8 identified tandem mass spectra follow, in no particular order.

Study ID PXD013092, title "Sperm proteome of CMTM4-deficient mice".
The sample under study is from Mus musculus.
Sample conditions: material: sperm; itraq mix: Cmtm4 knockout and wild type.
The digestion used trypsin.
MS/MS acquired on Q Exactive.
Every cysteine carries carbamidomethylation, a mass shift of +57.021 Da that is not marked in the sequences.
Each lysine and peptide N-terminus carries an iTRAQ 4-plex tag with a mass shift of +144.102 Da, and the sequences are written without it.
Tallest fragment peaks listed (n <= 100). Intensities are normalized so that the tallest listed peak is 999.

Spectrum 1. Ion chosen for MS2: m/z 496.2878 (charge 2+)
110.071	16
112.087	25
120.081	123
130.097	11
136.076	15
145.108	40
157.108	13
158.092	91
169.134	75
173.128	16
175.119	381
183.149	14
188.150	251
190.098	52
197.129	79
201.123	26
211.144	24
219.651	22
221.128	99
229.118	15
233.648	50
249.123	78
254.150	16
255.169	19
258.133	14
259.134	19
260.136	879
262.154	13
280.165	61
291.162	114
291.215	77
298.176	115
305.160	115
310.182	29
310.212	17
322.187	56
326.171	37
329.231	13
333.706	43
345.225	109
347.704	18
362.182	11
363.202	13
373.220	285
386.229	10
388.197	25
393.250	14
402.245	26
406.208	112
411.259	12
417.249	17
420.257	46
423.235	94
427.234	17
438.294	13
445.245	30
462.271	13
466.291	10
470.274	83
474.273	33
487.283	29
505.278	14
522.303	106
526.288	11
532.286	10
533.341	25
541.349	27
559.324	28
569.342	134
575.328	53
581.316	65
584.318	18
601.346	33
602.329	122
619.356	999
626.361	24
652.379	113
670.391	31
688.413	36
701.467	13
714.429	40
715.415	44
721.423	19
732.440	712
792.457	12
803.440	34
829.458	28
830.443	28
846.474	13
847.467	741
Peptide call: DLPVTFR
How sure: 99%
Formula: C43[13C]3H74N11[15N]O12
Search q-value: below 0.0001
Protein's organism: Mus musculus
Identified fragments:
| m/z | ion |
|---|---|
| 619.356 | y5 |
| 260.136 | b1 |
| 732.440 | y6 |
| 175.119 | y1 |
| 373.220 | b2 |
| 569.342 | b4 |
| 120.081 | Imm-F |
| 602.329 | y5-NH3 |
| 305.160 | y2-NH3 |
| 298.176 | internal PVT |
| 652.379 | b5-H2O |
| 406.208 | y3-NH3 |
| 345.225 | a2 |
| 522.303 | y4 |
| 221.128 | internal TF-CO |
| 423.235 | y3 |
| 158.092 | y1-NH3 |
| 470.274 | b3 |
| 197.129 | internal PV |
| 249.123 | internal TF |
| 169.134 | internal PV-CO |
| 280.165 | internal PVT-H2O |
| 322.187 | y2 |
| 715.415 | y6-NH3 |
| 714.429 | y6-H2O |
| 145.108 | intact tag |
| 601.346 | y5-H2O |
| 670.391 | b5 |
| 445.245 | internal PVTF |
| 487.283 | parent-H2O(2+) |
| 310.182 | y5(2+) |
| 541.349 | a4 |
| 201.123 | internal VT |
| 112.087 | Imm-R-NH3 |
| 211.144 | internal LP |
| 310.212 | internal LPV |
| 173.128 | internal VT-CO |
| 183.149 | internal LP-CO |
| 505.278 | y4-NH3 |
| 157.108 | y1-H2O |
| 411.259 | internal LPVT |

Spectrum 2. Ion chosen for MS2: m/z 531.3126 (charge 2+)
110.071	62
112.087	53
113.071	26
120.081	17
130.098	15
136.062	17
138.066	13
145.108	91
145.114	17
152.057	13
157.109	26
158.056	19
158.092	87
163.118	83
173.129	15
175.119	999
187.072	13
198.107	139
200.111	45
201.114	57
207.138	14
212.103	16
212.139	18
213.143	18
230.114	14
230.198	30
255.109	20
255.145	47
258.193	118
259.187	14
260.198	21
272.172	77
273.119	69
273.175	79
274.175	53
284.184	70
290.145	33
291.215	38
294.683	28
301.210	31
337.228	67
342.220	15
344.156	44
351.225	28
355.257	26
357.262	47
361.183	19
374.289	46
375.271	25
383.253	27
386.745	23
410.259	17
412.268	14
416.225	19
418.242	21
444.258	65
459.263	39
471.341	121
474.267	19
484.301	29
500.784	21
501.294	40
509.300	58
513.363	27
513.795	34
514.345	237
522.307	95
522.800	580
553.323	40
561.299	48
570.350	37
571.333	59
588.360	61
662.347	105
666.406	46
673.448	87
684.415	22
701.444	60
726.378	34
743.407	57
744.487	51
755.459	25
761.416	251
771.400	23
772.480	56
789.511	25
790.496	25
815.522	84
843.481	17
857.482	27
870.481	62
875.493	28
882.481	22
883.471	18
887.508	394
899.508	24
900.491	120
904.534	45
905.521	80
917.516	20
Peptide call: RVTSIADR
How sure: 99%
Formula: C41[13C]3H80N15[15N]O14
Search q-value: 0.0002
Identified fragments:
| m/z | ion |
|---|---|
| 175.119 | y1 |
| 522.800 | parent-NH3(2+) |
| 887.508 | b7 |
| 761.416 | y7 |
| 662.347 | y6 |
| 522.307 | parent-H2O(2+) |
| 145.108 | intact tag |
| 158.092 | y1-NH3 |
| 673.448 | a5 |
| 273.119 | y2-NH3 |
| 444.258 | b7(2+) |
| 870.481 | b7-NH3 |
| 588.360 | b4 |
| 701.444 | b5 |
| 571.333 | b4-NH3 |
| 743.407 | y7-H2O |
| 772.480 | b6 |
| 112.087 | Imm-R-NH3 |
| 744.487 | a6 |
| 561.299 | y5 |
| 344.156 | y3-NH3 |
| 570.350 | b4-H2O |
| 290.145 | y2 |
| 301.210 | b1 |
| 484.301 | b3-NH3 |
| 294.683 | b4(2+) |
| 351.225 | b5(2+) |
| 383.253 | b2-NH3 |
| 157.109 | y1-H2O |
| 755.459 | b6-NH3 |
| 386.745 | b6(2+) |
| 684.415 | b5-NH3 |
| 474.267 | y4 |
| 361.183 | y3 |
| 342.220 | b5-H2O(2+) |
| 187.072 | internal AD |

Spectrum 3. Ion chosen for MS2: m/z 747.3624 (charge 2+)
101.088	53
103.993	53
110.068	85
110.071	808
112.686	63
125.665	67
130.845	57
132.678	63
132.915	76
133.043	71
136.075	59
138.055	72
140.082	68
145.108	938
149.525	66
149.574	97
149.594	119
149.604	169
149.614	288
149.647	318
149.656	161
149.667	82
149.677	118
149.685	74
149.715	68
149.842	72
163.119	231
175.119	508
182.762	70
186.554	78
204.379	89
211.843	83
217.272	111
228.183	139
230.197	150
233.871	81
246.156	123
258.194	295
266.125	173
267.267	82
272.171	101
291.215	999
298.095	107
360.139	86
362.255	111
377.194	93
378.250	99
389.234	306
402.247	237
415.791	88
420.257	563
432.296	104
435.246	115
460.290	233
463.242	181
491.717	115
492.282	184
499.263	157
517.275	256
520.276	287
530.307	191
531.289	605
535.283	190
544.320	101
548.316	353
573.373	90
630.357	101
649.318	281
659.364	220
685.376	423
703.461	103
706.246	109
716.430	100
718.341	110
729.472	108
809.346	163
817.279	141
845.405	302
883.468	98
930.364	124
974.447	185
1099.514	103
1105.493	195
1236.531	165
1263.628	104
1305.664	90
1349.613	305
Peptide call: IMMECHQEK
How sure: 99%
Formula: C56[13C]6H104N16[15N]2O18S3
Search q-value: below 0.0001
Protein's organism: Mus musculus
Identified fragments:
| m/z | ion |
|---|---|
| 291.215 | y1 |
| 145.108 | intact tag |
| 110.071 | Imm-H |
| 531.289 | y3-NH3 |
| 420.257 | y2 |
| 685.376 | y4 |
| 548.316 | y3 |
| 389.234 | b2 |
| 845.405 | y5 |
| 258.194 | b1 |
| 520.276 | b3 |
| 649.318 | b4 |
| 402.247 | y2-H2O |
| 1105.493 | y7 |
| 530.307 | y3-H2O |
| 974.447 | y6 |
| 492.282 | a3 |
| 266.125 | internal HQ |
| 1236.531 | y8 |
| 809.346 | b5 |
| 230.197 | a1 |
| 298.095 | internal CH |
| 133.043 | Imm-C(cam) |

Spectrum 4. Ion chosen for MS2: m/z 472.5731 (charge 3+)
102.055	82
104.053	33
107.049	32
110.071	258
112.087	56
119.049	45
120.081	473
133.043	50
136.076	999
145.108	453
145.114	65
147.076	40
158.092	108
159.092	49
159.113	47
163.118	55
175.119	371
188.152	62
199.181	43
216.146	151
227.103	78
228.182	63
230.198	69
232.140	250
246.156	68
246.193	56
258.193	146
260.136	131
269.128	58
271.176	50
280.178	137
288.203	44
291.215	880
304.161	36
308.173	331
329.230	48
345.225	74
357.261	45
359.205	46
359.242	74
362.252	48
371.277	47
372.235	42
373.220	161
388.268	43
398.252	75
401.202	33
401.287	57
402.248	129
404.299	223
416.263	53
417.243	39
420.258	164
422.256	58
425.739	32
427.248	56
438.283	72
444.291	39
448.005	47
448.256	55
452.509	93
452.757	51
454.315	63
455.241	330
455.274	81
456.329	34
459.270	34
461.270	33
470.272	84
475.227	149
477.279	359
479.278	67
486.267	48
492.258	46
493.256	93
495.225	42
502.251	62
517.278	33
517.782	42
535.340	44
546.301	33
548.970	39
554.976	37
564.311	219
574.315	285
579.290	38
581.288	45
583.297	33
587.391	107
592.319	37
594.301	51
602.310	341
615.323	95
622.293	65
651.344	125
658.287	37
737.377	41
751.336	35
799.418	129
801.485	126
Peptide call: YFFYSSGEK
How sure: 99%
Formula: C63[13C]6H94N12[15N]2O18
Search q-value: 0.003
Identified fragments:
| m/z | ion |
|---|---|
| 136.076 | Imm-Y |
| 291.215 | y1 |
| 120.081 | Imm-F |
| 145.108 | intact tag |
| 477.279 | y3 |
| 602.310 | b3 |
| 308.173 | b1 |
| 455.241 | b2 |
| 574.315 | a3 |
| 564.311 | y4 |
| 420.258 | y2 |
| 280.178 | a1 |
| 402.248 | y2-H2O |
| 651.344 | y5 |
| 102.055 | Imm-E |
| 427.248 | a2 |
| 459.270 | y3-H2O |
| 546.301 | y4-H2O |

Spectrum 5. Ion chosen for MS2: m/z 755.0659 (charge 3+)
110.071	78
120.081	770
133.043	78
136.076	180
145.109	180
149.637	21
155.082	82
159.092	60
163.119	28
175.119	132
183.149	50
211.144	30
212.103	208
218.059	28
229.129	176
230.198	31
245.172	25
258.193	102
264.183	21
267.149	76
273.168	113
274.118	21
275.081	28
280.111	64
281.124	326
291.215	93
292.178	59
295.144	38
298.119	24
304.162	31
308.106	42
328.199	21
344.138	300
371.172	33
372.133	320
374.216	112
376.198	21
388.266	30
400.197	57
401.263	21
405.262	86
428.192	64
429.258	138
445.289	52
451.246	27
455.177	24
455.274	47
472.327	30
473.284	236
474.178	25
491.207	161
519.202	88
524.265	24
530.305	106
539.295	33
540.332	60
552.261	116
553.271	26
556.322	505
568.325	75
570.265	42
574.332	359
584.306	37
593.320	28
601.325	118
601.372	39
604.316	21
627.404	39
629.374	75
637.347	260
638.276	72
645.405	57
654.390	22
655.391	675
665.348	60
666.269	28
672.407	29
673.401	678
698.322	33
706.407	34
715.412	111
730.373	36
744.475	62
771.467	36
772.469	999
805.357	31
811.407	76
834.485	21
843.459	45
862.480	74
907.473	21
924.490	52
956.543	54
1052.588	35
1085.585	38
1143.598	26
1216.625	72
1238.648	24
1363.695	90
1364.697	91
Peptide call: LTLENFYSNLILQHEER
How sure: 99%
Formula: C99[13C]3H159N26[15N]O31
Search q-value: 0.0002
Protein's organism: Mus musculus
Identified fragments:
| m/z | ion |
|---|---|
| 120.081 | Imm-F |
| 136.076 | Imm-Y |
| 145.109 | intact tag |
| 175.119 | y1 |
| 715.412 | b5 |
| 258.193 | b1 |
| 110.071 | Imm-H |
| 811.407 | y6 |
| 862.480 | b6 |
| 924.490 | y7 |
| 570.265 | y4 |
| 601.372 | b4 |
| 698.322 | y5 |
| 230.198 | a1 |
| 304.162 | y2 |
| 472.327 | b3 |
| 1238.648 | y10 |
| 907.473 | y7-NH3 |
| 834.485 | a6 |

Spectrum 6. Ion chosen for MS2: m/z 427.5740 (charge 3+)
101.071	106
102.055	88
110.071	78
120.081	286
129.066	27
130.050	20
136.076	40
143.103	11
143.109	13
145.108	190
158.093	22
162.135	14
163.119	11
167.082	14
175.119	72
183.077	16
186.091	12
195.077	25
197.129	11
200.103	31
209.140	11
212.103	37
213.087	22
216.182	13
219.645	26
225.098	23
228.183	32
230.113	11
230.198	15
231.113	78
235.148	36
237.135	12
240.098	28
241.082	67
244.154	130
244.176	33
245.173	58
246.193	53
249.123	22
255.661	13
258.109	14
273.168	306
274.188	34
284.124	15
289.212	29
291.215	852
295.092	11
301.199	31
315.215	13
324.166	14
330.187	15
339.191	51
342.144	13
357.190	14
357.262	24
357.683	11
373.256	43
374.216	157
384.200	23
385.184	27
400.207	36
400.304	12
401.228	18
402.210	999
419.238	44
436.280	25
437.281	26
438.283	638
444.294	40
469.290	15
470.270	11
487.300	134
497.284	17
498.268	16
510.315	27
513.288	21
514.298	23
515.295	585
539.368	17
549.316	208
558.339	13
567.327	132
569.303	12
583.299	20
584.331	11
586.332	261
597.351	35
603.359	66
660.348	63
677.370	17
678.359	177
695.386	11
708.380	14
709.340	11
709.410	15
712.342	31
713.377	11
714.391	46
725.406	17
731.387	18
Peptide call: QEIAQEFK
How sure: 99%
Formula: C52[13C]6H93N13[15N]2O17
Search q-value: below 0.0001
Protein's organism: Mus musculus
Identified fragments:
| m/z | ion |
|---|---|
| 402.210 | b2 |
| 291.215 | y1 |
| 438.283 | y2 |
| 515.295 | b3 |
| 273.168 | b1 |
| 120.081 | Imm-F |
| 586.332 | b4 |
| 549.316 | y3-H2O |
| 145.108 | intact tag |
| 678.359 | y4-NH3 |
| 374.216 | a2 |
| 487.300 | a3 |
| 567.327 | y3 |
| 101.071 | Imm-Q |
| 102.055 | Imm-E |
| 245.173 | a1 |
| 339.191 | y4-H2O(2+) |
| 714.391 | b5 |
| 274.188 | y1-NH3 |
| 200.103 | internal AQ |
| 240.098 | internal QE-H2O |
| 385.184 | b2-NH3 |
| 219.645 | y2(2+) |
| 384.200 | b2-H2O |
| 497.284 | b3-H2O |
| 677.370 | y4-H2O |
| 498.268 | b3-NH3 |
| 258.109 | internal QE |
| 558.339 | a4 |
| 569.303 | b4-NH3 |
| 695.386 | y4 |
| 230.113 | internal QE-CO |

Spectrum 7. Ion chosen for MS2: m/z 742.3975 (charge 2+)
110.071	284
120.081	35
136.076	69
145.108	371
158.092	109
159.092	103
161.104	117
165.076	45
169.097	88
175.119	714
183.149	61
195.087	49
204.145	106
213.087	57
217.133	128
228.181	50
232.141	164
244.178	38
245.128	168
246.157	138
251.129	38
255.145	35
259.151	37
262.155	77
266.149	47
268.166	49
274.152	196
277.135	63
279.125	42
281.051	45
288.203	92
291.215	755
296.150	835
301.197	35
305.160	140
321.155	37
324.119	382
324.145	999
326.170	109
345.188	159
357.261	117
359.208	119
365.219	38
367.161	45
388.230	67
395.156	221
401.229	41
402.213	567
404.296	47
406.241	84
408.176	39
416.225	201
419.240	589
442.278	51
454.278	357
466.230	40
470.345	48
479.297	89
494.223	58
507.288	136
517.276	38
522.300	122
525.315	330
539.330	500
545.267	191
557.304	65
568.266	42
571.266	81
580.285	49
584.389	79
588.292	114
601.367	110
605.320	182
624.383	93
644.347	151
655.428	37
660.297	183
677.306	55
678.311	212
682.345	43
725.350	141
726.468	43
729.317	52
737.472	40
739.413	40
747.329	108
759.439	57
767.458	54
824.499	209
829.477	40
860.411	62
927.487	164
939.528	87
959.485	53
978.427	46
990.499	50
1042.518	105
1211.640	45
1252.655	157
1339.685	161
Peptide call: SPLDSTAEPPAVR
How sure: 99%
Formula: C61[13C]3H106N17[15N]O22
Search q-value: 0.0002
Protein's organism: Mus musculus
Identified fragments:
| m/z | ion |
|---|---|
| 175.119 | y1 |
| 539.330 | y5 |
| 145.108 | intact tag |
| 927.487 | y9 |
| 232.141 | b1 |
| 1252.655 | y12 |
| 522.300 | y5-NH3 |
| 158.092 | y1-NH3 |
| 204.145 | a1 |
| 1042.518 | b9 |
| 557.304 | b4 |
| 442.278 | b3 |
| 739.413 | y7 |
| 301.197 | a2 |

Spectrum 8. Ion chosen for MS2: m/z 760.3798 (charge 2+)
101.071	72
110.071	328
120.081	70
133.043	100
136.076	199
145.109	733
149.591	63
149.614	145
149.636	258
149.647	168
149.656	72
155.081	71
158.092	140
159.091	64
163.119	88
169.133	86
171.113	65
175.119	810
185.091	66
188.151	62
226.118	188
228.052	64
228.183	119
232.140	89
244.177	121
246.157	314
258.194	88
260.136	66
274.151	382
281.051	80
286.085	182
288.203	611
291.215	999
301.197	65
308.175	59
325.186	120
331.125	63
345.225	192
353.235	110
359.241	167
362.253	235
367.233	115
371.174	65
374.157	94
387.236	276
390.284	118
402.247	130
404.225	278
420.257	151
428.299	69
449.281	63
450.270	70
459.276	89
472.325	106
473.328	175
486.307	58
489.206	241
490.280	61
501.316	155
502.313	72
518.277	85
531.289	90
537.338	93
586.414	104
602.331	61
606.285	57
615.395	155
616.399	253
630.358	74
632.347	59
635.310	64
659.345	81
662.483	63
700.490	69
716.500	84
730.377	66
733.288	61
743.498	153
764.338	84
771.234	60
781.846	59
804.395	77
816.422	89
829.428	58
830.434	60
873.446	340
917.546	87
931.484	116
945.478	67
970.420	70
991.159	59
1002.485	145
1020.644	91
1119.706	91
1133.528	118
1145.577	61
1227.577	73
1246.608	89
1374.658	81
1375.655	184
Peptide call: ELMEGPISDQTR
How sure: 99%
Formula: C60[13C]3H106N17[15N]O23S
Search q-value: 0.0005
Protein's organism: Mus musculus
Identified fragments:
| m/z | ion |
|---|---|
| 175.119 | y1 |
| 145.109 | intact tag |
| 274.151 | b1 |
| 873.446 | y8 |
| 246.157 | a1 |
| 404.225 | y3 |
| 387.236 | b2 |
| 359.241 | a2 |
| 1002.485 | y9 |
| 158.092 | y1-NH3 |
| 1133.528 | y10 |
| 1246.608 | y11 |
| 816.422 | y7 |
| 518.277 | b3 |
| 1227.577 | b10-NH3 |
| 101.071 | Imm-Q |
| 331.125 | internal SDQ |
| 490.280 | a3 |
| 606.285 | y5 |